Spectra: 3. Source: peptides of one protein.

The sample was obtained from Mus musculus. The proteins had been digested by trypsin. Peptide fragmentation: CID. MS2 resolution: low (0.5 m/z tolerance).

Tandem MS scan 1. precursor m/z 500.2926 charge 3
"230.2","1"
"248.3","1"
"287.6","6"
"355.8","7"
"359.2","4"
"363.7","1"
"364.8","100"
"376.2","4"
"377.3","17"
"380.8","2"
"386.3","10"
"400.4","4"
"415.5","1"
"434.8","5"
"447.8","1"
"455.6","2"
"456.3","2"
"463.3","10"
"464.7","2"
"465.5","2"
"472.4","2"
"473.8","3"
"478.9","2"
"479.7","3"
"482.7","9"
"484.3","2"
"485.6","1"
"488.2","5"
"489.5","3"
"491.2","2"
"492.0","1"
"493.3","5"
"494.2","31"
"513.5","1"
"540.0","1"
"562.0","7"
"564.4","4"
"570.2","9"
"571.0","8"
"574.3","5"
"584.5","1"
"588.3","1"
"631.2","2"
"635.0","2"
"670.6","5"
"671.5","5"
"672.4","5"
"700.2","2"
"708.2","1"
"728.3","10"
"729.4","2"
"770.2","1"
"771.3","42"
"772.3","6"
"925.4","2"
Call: (tmt)-GQSPTAPGPTK(tmt)
Confidence in the match: 0.99
Labelled peaks: {"y1+": 376.2, "y3+": 574.3, "y3++": 287.6, "y5+": 728.3, "y5++": 364.8, "y6++": 400.4, "b6+": 771.3, "b6++": 386.3, "b7++": 434.8, "b8++": 463.3, "y1-NH3+": 359.2, "y5-H2O++": 355.8, "b6-H2O++": 377.3, "prec-H2O+++": 494.2, "y5+ isotope": 729.4, "b6+ isotope": 772.3}

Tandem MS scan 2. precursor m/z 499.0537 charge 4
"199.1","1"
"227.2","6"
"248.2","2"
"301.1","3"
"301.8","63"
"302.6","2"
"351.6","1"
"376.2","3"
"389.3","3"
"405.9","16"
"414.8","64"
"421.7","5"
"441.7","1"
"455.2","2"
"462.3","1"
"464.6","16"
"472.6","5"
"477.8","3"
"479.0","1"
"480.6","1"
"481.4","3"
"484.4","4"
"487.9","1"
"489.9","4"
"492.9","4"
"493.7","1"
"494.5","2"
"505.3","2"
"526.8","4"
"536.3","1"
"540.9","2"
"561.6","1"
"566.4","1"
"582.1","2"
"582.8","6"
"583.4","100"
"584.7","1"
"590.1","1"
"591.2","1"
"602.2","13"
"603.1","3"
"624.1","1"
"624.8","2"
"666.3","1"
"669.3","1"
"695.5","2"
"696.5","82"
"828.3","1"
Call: (tmt)-K(tmt)DPGPVIPEPEK(tmt)
Confidence in the match: 0.99
Labelled peaks: {"y1+": 376.2, "y3+": 602.2, "y3++": 301.8, "y5++": 414.8, "b6++": 526.8, "b7++": 583.4, "b9++": 696.5, "y5-H2O++": 405.9, "y3+ isotope": 603.1}

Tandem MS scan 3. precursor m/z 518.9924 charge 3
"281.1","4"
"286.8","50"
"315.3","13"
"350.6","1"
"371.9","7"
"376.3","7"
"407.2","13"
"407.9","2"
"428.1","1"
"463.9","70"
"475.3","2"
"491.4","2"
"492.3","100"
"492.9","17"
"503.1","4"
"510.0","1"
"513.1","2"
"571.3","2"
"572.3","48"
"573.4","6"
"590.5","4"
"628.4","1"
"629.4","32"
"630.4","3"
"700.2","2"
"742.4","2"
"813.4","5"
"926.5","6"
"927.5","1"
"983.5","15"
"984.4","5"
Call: (tmt)-DQGAVLLGPVK(tmt)
Confidence in the match: 0.99
Labelled peaks: {"y1+": 376.3, "y2+": 475.3, "y3+": 572.3, "y3++": 286.8, "y4+": 629.4, "y4++": 315.3, "y5+": 742.4, "y5++": 371.9, "b6+": 813.4, "b6++": 407.2, "b7+": 926.5, "b7++": 463.9, "b8+": 983.5, "b8++": 492.3, "b10++": 590.5, "y3+ isotope": 573.4, "y4+ isotope": 630.4, "b7+ isotope": 927.5, "b8+ isotope": 984.4}

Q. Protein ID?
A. Microtubule-associated protein 6 (Map6, Q7TSJ2).

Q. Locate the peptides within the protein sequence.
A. GQSPTAPGPTK (630-640), DQGAVLLGPVK (641-651), KDPGPVIPEPEK (717-728).

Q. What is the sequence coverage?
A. 34 of 906 residues; coverage 4%.